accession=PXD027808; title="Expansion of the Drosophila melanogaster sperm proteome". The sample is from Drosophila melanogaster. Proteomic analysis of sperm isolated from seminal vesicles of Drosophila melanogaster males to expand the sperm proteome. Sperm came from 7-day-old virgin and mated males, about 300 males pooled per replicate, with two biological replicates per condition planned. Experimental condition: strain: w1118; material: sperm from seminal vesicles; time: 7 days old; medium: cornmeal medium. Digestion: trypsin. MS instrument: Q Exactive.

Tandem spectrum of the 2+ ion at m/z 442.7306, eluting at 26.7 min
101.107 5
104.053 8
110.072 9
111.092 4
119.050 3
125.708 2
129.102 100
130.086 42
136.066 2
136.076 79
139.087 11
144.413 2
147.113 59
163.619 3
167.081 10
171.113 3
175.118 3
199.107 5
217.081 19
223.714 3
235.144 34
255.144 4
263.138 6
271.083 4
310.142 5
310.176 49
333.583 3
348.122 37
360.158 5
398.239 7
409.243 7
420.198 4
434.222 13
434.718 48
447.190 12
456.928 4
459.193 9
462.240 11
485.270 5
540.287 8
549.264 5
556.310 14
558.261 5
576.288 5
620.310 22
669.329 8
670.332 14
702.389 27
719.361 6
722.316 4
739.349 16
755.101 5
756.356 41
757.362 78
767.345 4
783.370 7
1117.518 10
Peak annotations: {"a1": 101.107, "immonium M": 104.053, "y1-H2O": 129.102, "y1-NH3": 130.086, "immonium Y": 136.076, "y1": 147.113, "b2-NH3": 199.107, "y2": 310.176, "int. SEM": 348.122, "int. EMV": 360.158, "y3": 409.243, "p-NH3 2+": 434.222, "int. SEMV": 447.190, "b4-NH3": 459.193, "y4": 540.287, "b5-NH3": 558.261, "y5": 669.329, "y6": 756.356}
Proposed peptide: KSEMVYK
Posterior probability: 0.99
Close rivals: -
PTMs: none | Elemental formula: C39H65N9O12S | Share of listed intensity explained: 54% | Backbone bonds with an ion: 6 of 6 | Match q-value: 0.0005 | From protein: ADP/ATP translocase (Ant2, O62526) | Protein positions: 255-261 | Neutral mass: 883.447 Da